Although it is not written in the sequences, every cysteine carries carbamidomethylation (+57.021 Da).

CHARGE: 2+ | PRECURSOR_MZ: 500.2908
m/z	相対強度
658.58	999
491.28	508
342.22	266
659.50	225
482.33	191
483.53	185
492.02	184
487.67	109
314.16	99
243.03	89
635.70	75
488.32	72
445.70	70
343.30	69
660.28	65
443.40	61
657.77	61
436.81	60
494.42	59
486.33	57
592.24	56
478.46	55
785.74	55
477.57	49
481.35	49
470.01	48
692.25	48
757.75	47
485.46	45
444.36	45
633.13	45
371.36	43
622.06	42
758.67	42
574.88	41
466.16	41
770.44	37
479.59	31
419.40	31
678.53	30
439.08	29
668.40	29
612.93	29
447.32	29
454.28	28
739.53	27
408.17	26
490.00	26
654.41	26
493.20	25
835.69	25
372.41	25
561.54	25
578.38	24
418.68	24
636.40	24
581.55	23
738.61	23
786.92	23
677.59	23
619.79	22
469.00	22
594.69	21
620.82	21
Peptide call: [Acetyl]-AEVPSLTLK 0.80; another sequence or form 0.20
Explained peaks:
ion	m/z
y6+	658.58
p-H2O++	491.28
b3+	342.22
y6+ iso1	659.50
a3+	314.16
b2+	243.03
y7-H2O+	739.53

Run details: Sample: Selaginella moellendorffii. Sample conditions: run type: fraction series; material: green tissue; extract: native protein extract, size exclusion chromatography; fraction: SEC fraction 30. The digestion used trypsin. Measurements were performed with Orbitrap Fusion Lumos as the instrument. Fragment masses are of low resolution, good to about 0.5 m/z.